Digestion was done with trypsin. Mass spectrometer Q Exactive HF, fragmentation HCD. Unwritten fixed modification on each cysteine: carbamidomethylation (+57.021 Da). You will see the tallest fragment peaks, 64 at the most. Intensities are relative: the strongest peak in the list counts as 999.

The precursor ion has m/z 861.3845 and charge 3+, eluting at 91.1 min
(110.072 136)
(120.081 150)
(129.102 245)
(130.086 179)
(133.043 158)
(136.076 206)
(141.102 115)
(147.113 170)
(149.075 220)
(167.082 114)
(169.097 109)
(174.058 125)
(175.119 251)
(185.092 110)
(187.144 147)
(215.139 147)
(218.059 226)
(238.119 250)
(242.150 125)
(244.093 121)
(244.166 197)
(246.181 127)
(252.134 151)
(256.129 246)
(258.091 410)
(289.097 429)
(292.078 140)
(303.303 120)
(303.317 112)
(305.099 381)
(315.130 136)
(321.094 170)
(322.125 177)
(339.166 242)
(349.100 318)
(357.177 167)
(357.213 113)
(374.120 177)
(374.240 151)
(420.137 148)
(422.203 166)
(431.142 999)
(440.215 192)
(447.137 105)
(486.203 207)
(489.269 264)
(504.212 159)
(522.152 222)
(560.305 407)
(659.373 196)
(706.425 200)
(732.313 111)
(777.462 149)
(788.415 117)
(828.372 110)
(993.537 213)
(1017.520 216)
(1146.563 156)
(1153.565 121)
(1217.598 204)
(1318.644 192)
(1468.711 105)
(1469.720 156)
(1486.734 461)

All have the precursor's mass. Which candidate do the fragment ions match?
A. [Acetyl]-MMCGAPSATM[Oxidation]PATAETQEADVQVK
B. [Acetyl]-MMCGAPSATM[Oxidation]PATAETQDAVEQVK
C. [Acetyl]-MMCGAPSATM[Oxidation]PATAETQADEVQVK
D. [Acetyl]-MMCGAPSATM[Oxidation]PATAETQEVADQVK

Answer: D
b and y ions matched: 13 for A, 12 for B, 12 for C and 15 for D.

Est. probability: 95%
Annotated peaks:
147.11	y1
246.18	y2
374.24	y3
489.27	y4
560.31	y5
659.37	y6
788.42	y7
1017.52	y9
1146.56	y10
1217.60	y11
1318.64	y12
1486.73	y14
174.06	b1
305.10	b2
522.15	b4
129.10	y1-H2O
130.09	y1-NH3
357.21	y3-NH3
1469.72	y14-NH3
238.12	internal-APS-H2O
256.13	internal-APS
289.10	internal-CGA
315.13	internal-ADQ
339.17	internal-QEV-H2O
349.10	internal-MCG
357.18	internal-QEV
420.14	internal-MCGA
504.21	internal-PSATM[Oxidation]
133.04	imm. C(cam)